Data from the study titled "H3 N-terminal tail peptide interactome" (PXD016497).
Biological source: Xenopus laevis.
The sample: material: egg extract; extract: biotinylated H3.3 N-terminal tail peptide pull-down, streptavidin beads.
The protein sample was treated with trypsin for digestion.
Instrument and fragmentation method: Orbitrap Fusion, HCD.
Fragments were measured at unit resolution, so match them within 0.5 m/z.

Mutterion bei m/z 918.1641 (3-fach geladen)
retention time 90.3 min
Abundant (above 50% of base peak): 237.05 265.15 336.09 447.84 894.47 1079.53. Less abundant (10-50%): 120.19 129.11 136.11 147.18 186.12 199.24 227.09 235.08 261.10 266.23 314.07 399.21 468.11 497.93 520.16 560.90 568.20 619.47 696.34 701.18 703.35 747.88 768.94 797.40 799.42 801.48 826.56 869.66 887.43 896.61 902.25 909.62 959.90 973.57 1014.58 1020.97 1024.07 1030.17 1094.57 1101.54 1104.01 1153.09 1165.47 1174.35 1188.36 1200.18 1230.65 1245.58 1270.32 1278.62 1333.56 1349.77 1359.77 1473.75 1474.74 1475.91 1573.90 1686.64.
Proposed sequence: TYALFVGDTVLVNEEGAATVLTNVKK (fairly confident, 90%)
Theoretical neutral mass: 2751.4695 Da; Precursor error: +0.4 ppm; Bonds covered: 11 of 25; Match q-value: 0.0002; From protein: FACT complex subunit SPT16 (supt16h, Q9W603); Neutral mass: 2751.470 Da; Order not fixed by the main ion series: T1-Y2, V6-V12, G16-A17, A18-T19, V20-K25
What each peak is: 120.19 is imm F | 129.11 is y1-H2O | 136.11 is imm Y | 147.18 is y1 | 237.05 is a2 | 265.15 is b2 | 336.09 is b3 | 768.94 is y22+++ | 801.48 is y7 | 826.56 is b15++ | 973.57 is y9 | 1079.53 is y21++ | 1101.54 is y11 | 1153.09 is y22++ | 1200.18 is y23-H2O++ | 1230.65 is y12 | 1359.77 is y13 | 1473.75 is y14